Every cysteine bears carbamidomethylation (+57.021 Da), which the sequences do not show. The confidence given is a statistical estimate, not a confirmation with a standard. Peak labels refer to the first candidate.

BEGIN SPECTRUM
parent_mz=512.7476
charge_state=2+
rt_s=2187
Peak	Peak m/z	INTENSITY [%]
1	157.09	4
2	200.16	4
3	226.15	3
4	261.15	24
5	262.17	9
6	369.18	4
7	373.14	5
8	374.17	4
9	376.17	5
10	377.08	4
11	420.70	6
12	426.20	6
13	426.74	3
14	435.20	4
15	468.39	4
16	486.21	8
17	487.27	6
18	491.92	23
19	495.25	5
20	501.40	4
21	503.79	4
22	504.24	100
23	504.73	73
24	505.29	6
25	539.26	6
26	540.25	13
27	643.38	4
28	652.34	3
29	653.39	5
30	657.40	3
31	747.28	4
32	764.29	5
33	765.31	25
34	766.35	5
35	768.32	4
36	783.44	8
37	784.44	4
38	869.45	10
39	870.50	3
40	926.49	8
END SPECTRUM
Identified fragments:
261.15	y2
376.17	y3
539.26	y4
652.34	y5
157.09	b2
373.14	b4
486.21	b5
764.29	b7
503.79	parent-H2O^2
504.73	parent-NH3^2
Peptide: VGTDIYDNK
Estimated probability: 0.99
Matched intensity: 32%
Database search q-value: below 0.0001
Organism: Prymnesium parvum

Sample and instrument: The sample was sourced from Prymnesium parvum. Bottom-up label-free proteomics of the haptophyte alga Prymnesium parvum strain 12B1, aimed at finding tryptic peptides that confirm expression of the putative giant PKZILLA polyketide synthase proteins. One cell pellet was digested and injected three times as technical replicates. Recorded for this sample: strain: 12B1; material: lyophilized cell pellet; extract: tryptic peptides (urea/SDS lysate). Protease for the digest: trypsin. Fragmentation: CID; instrument: Orbitrap Fusion. Fragment m/z values are accurate only to about 0.5.